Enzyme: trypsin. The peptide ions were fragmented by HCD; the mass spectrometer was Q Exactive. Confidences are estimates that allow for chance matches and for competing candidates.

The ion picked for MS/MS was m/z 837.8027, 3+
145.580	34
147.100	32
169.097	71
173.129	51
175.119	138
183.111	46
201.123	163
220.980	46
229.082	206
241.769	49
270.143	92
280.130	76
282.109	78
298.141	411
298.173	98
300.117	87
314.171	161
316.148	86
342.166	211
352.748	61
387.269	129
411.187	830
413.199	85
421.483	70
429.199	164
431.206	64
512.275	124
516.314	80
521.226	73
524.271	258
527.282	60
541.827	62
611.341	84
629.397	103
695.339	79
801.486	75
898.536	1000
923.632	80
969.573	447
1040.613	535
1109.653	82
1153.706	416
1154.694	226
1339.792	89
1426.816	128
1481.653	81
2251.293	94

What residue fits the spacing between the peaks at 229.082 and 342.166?
The difference is 113.084, which corresponds to leucine or isoleucine (L/I), residue mass 113.084.

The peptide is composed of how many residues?
A total of 24 residues.

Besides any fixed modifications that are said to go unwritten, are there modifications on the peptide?
Yes. The peptide carries the following: acetylation on the N-terminus.

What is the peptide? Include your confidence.
(ac)-ADLSIIDTTLSSVLAAPATLEVLR - very strong

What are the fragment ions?
169.097	int. AP
173.129	int. LS-CO
175.119	y1+
183.111	int. LS-H2O
201.123	int. LS
229.082	b2+
270.143	int. PAT
298.141	int. DLS-H2O
314.171	a3+
316.148	int. DLS
342.166	b3+
387.269	y3+
411.187	b4-H2O+
429.199	b4+
512.275	int. PATLE
516.314	y4+
524.271	b5-H2O+
611.341	int. PATLEV
629.397	y5+
801.486	y7+
898.536	y8+
969.573	y9+
1040.613	y10+
1339.792	y13+
1426.816	y14+

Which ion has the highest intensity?
You are looking at y8+ at m/z 898.536, which corresponds to the last 8 residues (PATLEVLR), charge 1+.

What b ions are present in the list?
b2, b3 and b4.

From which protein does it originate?
O-methyltransferase MdmC (MMYC01_204183, A0A175W6L1), residues 2 to 25.